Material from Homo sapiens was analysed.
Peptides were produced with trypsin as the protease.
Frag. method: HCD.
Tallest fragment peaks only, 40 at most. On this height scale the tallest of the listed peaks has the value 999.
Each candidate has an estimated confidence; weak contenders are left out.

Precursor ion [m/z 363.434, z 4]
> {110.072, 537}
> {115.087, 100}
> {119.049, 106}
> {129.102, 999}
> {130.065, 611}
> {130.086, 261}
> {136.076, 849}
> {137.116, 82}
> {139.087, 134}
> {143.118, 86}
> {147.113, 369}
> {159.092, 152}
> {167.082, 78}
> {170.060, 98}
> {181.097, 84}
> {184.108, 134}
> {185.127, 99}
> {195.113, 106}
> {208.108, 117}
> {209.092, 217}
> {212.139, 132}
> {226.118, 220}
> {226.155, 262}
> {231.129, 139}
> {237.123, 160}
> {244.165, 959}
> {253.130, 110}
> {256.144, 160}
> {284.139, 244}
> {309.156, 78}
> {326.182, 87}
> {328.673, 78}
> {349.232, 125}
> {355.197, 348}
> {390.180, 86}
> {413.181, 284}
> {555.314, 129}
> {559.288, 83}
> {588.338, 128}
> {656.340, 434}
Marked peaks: y1-H2O 129.102, y1-NH3 130.086, imm(Y) 136.076, y1 147.113, imm(W) 159.092, b2-CH4SO 212.139, y2-H2O 226.155, y2 244.165, b3-CH4SO 326.182, y5++ 328.673, y3-H2O 355.197, b3 390.180, internal PWE 413.181, y4 559.288, y5 656.340
Proposed peptide: M(ox)KNYNKPWEPK, 99%
Modified residues: oxidation on M1
Chemical formula: C66H99N17O18S
Monoisotopic mass: 1449.7075 Da
Backbone bonds with an ion: 5 of 10
Source protein: ATP synthase F(0) complex subunit 8 (MT-ATP8, P03928)
Position in protein: 44-54
Order not shown by the fragments: M1-N3, Y4-K6, W8-E9